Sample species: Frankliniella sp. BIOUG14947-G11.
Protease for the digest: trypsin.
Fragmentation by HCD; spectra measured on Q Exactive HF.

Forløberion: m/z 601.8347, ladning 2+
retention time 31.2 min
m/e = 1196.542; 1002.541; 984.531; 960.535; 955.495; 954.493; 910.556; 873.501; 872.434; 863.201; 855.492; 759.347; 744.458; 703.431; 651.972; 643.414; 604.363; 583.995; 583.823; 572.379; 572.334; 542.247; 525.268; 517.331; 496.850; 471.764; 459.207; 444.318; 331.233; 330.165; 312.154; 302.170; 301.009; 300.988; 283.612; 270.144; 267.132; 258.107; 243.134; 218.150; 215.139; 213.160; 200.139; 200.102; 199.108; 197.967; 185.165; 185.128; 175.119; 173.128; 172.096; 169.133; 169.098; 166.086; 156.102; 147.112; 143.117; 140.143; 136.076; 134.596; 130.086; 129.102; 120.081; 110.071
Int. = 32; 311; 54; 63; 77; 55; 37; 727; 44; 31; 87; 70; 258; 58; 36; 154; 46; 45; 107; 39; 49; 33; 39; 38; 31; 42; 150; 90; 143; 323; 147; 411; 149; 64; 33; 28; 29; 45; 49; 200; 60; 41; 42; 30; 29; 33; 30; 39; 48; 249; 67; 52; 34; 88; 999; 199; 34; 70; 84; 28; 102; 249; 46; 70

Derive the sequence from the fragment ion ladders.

The neutral mass of the precursor (m/z 601.8347, 2+) is 1201.655 Da.

We read the y series from the C-terminus, starting from water plus a proton (19.018):
y1 147.112: +128.094 = K
y2 218.150: +71.038 = A
y3 331.233: +113.083 = L/I
y4 444.318: +113.085 = L/I
y5 572.379: +128.061 = Q
y6 643.414: +71.035 = A
y7 744.458: +101.044 = T
y8 873.501: +129.043 = E
y9 1002.541: +129.040 = E
Whole peptide (MH+) minus the last y ion: 200.12 = tentatively L/I + S, or T + V, order unknown

b ions, from the N-terminus, starting at a proton (1.007):
b 330.165: +329.158 = an unread stretch
b 459.207: +129.042 = E
b 759.347: +300.140 = tentatively H + Y, or N + W, order unknown
b 872.434: +113.087 = L/I
Gap from the last b ion to MH+ - H2O: 312.22 = maybe R + R

Sequence with mass gaps: {200.12}EETAQLLAK. Any L could be I.

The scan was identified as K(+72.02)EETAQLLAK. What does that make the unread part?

Gap 200.12 -> K(+72.02) (200.116)
Whole peptide: calculated 1201.655 Da, measured 1201.655.

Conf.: 90%
Assigned peaks: 873.501 [y8+], 302.170 [a2+], 330.165 [b2+], 1002.541 [y9+], 744.458 [y7+], 129.102 [y1-H2O+], 173.128 [a1+], 218.150 [y2+], 147.112 [y1+], 643.414 [y6+], 459.207 [b3+], 312.154 [b2-H2O+], 331.233 [y3+], 130.086 [y1-NH3+], 444.318 [y4+], 855.492 [y8-H2O+], 759.347 [b6+], 984.531 [y9-H2O+], 872.434 [b7+], 200.139 [y2-H2O+], 185.128 [int. LA], 572.379 [y5+], 542.247 [b4-H2O+], 200.102 [int. AQ]